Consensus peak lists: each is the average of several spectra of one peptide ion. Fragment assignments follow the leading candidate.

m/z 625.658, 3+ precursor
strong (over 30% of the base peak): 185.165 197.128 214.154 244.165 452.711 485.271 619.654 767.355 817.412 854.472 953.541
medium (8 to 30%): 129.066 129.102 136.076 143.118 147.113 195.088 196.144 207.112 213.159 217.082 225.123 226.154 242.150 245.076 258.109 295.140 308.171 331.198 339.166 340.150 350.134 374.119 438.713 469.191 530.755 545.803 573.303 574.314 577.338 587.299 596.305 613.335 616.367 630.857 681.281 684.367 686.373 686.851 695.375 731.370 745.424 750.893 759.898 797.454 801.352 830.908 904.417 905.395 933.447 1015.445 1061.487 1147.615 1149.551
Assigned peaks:
- 129.102: y1-18
- 147.113: y1
- 195.088: GH internal
- 214.154: a2
- 217.082: DE-28 internal
- 225.123: b2-17
- 226.154: y2-18
- 242.150: b2
- 244.165: y2
- 245.076: DE internal
- 308.171: LGH internal
- 331.198: y3
- 339.166: b3-18
- 340.150: b3-17
- 374.119: DEE internal
- 452.711: b8-18^2
- 469.191: b4-17
- 485.271: y5
- 530.755: b10-18^2
- 545.803: y11^2
- 574.314: y12^2
- 587.299: b11-18^2
- 596.305: b11^2
- 613.335: y6
- 619.654: precursor-18^3
- 630.857: y13^2
- 684.367: y7
- 686.373: y14-18^2
- 686.851: b13-18^2
- 695.375: y14^2
- 750.893: y15-18^2
- 759.898: y15^2
- 767.355: b7-18
- 797.454: y8
- 817.412: y16^2
- 854.472: y9
- 904.417: b8-18
- 905.395: b8-17
- 953.541: y10
- 1061.487: b10-17
- 1147.615: y12
Candidates:
  QLDEELGHVGLAQPGSPK | confident, 99%
PTMs: none | Formula: C81H131N23O28 | Theoretical neutral mass: 1873.9534 Da | Matched intensity: 69% | Organism: Escherichia coli | Stretches of unproven order: Q1-L2, P14-G15

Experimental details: This sample is of Escherichia coli origin. Fragmentation type: HCD.